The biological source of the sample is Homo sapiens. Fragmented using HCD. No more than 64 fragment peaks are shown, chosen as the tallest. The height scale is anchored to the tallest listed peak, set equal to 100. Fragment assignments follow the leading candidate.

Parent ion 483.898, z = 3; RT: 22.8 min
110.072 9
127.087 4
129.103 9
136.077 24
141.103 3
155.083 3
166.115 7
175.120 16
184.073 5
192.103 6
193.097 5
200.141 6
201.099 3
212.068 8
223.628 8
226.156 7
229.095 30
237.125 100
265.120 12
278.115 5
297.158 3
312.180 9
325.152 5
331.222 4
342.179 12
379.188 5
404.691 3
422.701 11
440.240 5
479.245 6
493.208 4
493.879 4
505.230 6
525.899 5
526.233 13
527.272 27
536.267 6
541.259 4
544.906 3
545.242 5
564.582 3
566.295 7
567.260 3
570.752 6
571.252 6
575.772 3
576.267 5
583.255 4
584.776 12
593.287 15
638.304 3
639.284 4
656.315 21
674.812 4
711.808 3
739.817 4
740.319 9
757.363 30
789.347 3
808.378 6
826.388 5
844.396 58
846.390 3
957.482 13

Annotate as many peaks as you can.
175.120 (y1) | 312.180 (y2) | 440.240 (y3) | 527.272 (y4) | 656.315 (y5) | 757.363 (y6) | 379.188 (y6++) | 844.396 (y7) | 422.701 (y7++) | 957.482 (y8) | 479.245 (y8++) | 536.267 (y9++) | 593.287 (y10++) | 265.120 (b2) | 493.208 (b4) | 638.304 (y5-H2O) | 639.284 (y5-NH3) | 826.388 (y7-H2O) | 584.776 (y10-NH3++) | 237.125 (a2) | 201.099 (internal-NN-CO) | 229.095 (internal-NN) | 278.115 (internal-YN) | 342.179 (internal-NNL) | 110.072 (imm. H) | 136.077 (imm. Y)

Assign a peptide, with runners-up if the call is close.
1. TYNNLSTESQHR | 0.99

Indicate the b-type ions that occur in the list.
b2 and b4.

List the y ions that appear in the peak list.
y1, y2, y3, y4, y5, y6, y7, y8, y9 and y10.

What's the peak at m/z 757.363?
m/z 757.363 is labelled y6, which refers to the last 6 residues (TESQHR), charge 1+.

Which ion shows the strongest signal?
The peak at m/z 237.125 is a2: the first 2 residues (TY), charge 1+, minus CO.